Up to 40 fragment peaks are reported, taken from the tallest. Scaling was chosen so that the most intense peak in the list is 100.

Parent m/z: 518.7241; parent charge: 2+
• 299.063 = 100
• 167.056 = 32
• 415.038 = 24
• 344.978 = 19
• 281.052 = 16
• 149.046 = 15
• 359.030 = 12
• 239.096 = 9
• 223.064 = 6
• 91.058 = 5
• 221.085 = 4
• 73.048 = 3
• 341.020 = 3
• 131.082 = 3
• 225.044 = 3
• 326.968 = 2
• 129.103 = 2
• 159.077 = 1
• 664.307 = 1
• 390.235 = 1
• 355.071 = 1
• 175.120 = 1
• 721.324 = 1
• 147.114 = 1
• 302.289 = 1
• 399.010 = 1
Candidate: SGGGGGGGGSGSSR, 0.60
Neutral mass: 1035.434 Da
Assignments:
175.120 → y(1)
664.307 → y(8)
721.324 → y(9)

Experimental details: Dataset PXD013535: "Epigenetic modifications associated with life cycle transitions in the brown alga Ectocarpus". Sample origin: Ectocarpus siliculosus. Experimental condition: strain: Ec32; material: histones from isolated nuclei; extract: acid-extracted histones, SDS-PAGE gel band, protease digest. The protease here was trypsin. Fragmentation by HCD; spectra measured on Q Exactive HF-X.